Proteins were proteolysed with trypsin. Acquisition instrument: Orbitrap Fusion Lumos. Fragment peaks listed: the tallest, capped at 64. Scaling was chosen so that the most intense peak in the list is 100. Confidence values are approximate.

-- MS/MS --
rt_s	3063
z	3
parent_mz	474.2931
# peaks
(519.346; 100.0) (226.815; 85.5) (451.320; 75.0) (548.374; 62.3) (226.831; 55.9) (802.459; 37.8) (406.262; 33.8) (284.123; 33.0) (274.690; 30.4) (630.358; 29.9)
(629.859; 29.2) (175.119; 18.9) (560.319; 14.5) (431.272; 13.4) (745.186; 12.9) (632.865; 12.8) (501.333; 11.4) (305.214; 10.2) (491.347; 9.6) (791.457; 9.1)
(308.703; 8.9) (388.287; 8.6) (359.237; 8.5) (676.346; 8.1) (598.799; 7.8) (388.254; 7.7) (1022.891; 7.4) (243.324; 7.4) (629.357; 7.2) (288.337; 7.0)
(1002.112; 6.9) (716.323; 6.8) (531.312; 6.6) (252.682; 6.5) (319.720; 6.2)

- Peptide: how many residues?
  It has 8 residues.

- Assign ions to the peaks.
  451.32 y1 +K(tmtpro), 548.37 y2 +P, 274.69 y2^2+, 406.26 b1 +(tmtpro)-T, 519.35 b2 +L, 802.46 b5 +PAD, 501.33 b2-H2O, 491.35 a2, 284.12 int PAD, 305.21 intact tag

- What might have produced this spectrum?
  (tmtpro)-TLPADAPK(tmtpro), probability 98%